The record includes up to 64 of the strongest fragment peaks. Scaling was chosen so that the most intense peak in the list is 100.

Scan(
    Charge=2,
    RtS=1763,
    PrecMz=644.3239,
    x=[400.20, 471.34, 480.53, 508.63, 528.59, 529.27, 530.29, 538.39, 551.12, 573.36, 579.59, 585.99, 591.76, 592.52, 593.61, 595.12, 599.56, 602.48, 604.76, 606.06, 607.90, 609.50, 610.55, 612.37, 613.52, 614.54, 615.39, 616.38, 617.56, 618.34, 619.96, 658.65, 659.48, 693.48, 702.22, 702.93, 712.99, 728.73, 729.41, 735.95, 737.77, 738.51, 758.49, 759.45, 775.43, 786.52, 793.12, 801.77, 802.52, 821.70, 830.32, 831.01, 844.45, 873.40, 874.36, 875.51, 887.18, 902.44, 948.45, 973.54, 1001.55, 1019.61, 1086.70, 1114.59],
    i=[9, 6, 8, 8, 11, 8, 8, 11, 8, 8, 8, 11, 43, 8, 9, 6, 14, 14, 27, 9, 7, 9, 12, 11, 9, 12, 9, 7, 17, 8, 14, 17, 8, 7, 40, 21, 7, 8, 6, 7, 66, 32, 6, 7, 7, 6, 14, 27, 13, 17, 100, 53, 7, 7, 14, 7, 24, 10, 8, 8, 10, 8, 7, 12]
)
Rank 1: no reliable match

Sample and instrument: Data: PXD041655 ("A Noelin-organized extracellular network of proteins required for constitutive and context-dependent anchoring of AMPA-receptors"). Species in the dataset: Mus musculus and Rattus norvegicus. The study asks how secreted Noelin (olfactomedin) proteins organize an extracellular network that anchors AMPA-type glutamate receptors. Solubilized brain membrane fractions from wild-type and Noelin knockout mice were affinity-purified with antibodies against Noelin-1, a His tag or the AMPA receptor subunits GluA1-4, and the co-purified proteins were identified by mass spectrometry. Experimental condition: method: Orbitrap Elite, nanoLC-MS/MS, CID top-10, positive; genotype: wild type; treatment: affinity purification with anti-GluA1-4 antibody mix. The enzyme used for digestion was trypsin. Tandem mass spectra were obtained by CID. MS2 resolution: low (0.5 m/z tolerance).